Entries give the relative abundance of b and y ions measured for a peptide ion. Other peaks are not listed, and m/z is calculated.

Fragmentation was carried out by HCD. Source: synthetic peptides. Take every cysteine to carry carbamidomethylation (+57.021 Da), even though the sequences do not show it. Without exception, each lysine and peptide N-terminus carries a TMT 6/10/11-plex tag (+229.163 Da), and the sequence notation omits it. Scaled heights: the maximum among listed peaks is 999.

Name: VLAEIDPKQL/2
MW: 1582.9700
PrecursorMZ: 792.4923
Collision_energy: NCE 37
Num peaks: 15
329.239 360 b1
442.323 210 b2
513.360 130 b3
617.418 30 y3
642.402 210 b4
662.916 60 b8++
714.471 999 y4
726.945 50 b9++
755.486 80 b5
829.498 70 y5
870.513 509 b6
942.582 40 y6
1071.625 30 y7
1142.662 40 y8
1255.746 50 y9

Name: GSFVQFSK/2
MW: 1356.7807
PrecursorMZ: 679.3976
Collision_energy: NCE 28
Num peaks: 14
287.192 390 b1
374.224 420 b2
376.276 460 y1
463.308 719 y2
521.292 639 b3
610.376 759 y3
620.361 999 b4
738.435 959 y4
748.419 659 b5
837.503 400 y5
895.488 320 b6
982.520 190 b7
984.572 140 y6
1071.604 100 y7

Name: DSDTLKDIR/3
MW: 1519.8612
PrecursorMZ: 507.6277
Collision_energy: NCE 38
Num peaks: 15
175.119 390 y1
288.203 999 y2
345.197 100 b1
403.230 30 y3
432.229 30 b2
437.290 10 y5++
487.813 260 y6++
545.327 10 y7++
547.256 290 b3
559.827 100 b6++
588.843 110 y8++
617.340 859 b7++
648.304 80 b4
673.882 80 b8++
761.388 20 b5